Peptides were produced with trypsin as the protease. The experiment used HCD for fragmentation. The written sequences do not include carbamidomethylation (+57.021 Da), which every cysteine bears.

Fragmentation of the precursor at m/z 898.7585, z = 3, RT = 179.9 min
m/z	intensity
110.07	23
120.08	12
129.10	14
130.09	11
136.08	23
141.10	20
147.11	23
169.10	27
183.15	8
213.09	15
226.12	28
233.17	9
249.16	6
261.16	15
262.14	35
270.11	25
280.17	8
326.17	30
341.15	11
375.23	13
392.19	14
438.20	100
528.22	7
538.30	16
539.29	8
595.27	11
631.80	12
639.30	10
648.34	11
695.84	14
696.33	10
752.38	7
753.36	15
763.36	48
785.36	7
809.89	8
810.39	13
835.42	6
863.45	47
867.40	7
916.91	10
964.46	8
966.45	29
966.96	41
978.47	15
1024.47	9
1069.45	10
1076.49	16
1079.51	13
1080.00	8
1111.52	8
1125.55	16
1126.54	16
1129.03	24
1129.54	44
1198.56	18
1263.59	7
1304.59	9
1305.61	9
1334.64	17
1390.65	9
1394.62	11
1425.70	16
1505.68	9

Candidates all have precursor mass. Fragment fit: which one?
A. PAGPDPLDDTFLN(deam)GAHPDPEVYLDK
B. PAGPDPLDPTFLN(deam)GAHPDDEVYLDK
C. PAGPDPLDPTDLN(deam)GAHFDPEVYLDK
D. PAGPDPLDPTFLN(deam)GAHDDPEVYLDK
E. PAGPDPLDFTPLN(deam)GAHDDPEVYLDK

C. Count the b and y ions that match: 14 for A, 13 for B, 25 for C, 15 for D and 14 for E.

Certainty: high
Peak annotations:
ion	m/z
imm. H	110.07
imm. F	120.08
y1-H2O	129.10
y1-NH3	130.09
imm. Y	136.08
a2	141.10
y1	147.11
b2	169.10
PD internal	213.09
b3	226.12
y2	262.14
GPD internal	270.11
DPL internal	326.17
AGPD internal	341.15
y3	375.23
b5	438.20
y4	538.30
y10++	631.80
PLDPTD internal	639.30
b7	648.34
y12++	695.84
y13++	753.36
b8	763.36
b16++	785.36
y14++	809.89
y14++ isotope	810.39
y7	863.45
y15++	867.40
y17++	966.45
y17++ isotope	966.96
y8	978.47
b11	1076.49
y9	1125.55
y20++	1129.03
y20++ isotope	1129.54
y23++	1263.59
b13	1304.59
b13 isotope	1305.61
y12	1390.65
y13	1505.68